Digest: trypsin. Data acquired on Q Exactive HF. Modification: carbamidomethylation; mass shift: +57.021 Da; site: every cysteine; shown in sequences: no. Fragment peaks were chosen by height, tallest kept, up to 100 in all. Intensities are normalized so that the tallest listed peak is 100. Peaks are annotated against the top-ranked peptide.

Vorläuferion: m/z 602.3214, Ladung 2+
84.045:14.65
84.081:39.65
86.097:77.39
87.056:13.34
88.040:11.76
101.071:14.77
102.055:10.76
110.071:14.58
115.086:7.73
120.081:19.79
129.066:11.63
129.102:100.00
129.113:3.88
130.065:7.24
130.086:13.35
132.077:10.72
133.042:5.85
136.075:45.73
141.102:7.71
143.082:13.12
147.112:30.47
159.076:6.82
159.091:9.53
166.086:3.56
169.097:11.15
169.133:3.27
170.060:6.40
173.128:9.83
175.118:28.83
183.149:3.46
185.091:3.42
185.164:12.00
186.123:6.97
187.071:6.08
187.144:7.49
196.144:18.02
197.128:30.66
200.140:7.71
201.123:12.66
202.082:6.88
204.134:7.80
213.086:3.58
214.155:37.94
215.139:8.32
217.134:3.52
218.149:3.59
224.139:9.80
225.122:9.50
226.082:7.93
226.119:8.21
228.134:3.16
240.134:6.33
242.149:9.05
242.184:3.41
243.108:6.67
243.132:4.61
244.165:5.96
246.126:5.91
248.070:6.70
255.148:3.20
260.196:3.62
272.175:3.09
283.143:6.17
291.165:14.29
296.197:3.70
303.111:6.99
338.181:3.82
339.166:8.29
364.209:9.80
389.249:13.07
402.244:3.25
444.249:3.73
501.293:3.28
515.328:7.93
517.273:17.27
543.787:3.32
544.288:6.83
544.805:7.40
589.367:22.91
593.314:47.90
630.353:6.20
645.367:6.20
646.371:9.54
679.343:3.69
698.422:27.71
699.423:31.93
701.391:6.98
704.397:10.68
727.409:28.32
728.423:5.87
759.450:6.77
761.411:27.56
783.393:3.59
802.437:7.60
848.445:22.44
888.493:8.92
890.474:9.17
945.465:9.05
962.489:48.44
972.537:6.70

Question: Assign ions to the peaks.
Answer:
* 86.097 = L/I immonium
* 962.489 = y9
* 593.314 = parent-H2O^2
* 214.155 = a2
* 175.118 = y1
* 761.411 = y7
* 589.367 = y5
* 848.445 = y8
* 101.071 = a1
* 84.045 = Q-NH3 immonium
* 87.056 = N immonium
* 389.249 = y3
* 88.040 = D immonium
* 704.397 = y6
* 224.139 = b2-H2O
* 225.122 = b2-NH3
* 945.465 = y9-NH3
* 242.149 = b2
* 339.166 = b3-NH3
* 129.113 = R immonium
* 338.181 = b3-H2O

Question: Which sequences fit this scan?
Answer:
1. QINSGDSITIR (confidence 99%)

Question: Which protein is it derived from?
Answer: Staphylococcal nuclease domain-containing protein 1 (A0A7M7H6T8), residues 30 to 40.

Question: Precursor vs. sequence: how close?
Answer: Error +2.3 ppm vs. calculated m/z 602.3200.

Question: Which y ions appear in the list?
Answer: y1, y3, y5, y6, y7, y8 and y9.

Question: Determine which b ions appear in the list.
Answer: b2.